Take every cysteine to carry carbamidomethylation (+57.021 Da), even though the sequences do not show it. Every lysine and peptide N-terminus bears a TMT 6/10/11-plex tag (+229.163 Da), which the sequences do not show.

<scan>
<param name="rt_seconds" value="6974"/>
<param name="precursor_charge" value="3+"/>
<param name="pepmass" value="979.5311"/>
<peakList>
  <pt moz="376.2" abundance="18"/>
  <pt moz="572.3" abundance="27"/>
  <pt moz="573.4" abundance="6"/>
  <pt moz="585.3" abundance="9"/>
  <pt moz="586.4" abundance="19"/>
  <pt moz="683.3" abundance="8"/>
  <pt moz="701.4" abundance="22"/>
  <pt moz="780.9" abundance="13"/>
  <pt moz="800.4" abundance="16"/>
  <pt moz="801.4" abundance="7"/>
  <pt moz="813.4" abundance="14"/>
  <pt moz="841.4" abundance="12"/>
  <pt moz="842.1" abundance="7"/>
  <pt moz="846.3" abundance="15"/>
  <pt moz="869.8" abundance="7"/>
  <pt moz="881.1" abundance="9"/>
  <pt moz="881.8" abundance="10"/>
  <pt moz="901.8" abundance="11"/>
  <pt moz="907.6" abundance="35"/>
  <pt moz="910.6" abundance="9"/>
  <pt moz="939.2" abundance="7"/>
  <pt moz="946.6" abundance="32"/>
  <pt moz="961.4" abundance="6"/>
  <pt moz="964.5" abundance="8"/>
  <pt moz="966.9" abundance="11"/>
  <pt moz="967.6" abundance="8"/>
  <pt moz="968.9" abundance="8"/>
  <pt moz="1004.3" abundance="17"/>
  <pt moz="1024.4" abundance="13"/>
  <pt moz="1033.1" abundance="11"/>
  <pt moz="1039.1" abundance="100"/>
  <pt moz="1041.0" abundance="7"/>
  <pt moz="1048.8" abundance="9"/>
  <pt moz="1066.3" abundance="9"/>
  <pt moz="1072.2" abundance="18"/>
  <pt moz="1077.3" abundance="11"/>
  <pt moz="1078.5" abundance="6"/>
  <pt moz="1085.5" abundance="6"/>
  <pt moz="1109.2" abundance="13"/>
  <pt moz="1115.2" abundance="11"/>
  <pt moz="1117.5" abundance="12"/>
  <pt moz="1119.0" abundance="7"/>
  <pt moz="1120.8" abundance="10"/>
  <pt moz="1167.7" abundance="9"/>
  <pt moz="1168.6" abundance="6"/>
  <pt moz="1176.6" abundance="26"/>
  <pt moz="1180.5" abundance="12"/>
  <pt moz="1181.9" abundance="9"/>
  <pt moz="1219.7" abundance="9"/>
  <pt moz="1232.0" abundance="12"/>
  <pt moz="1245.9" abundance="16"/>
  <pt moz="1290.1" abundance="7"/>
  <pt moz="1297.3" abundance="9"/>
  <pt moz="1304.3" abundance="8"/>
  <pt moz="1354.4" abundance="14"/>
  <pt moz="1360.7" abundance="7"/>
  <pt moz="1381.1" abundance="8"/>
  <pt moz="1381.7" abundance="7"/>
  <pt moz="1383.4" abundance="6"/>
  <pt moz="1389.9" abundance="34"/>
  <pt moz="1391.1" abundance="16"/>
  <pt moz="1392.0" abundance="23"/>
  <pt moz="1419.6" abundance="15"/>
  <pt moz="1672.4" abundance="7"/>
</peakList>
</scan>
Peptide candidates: {"NLQQQYLQMSQEMTELRPLK": 0.99}
Calculated monoisotopic mass: 2935.5665 Da
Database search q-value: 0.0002
From protein: Golgb1 protein (Golgb1, B2RWW2)
Position in protein: 2879-2898
Species: Mus musculus
Order taken from the database: L2-Q3, S10-M13, T14-R17, P18-L19
Annotated peaks:
586.4: y3
376.2: y1
1245.9: b8
846.3: y12^2
813.4: a5
780.9: y11^2
841.4: b5
1117.5: b7
966.9: y14^2
910.6: y13^2
1297.3: y19^2
1048.8: y15^2
585.3: b3
1085.5: y7

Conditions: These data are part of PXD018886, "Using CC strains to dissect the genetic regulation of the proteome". Sample origin: Mus musculus. Sample details: material: liver; strain: Collaborative Cross inbred strains (mixed); mixed: 10 Collaborative Cross mice of both sexes plus pooled reference channel. The proteins were cleaved with trypsin. Fragmentation was carried out by CID, with Orbitrap Fusion Lumos as the instrument. The fragment scans are low resolution (about ±0.5 m/z).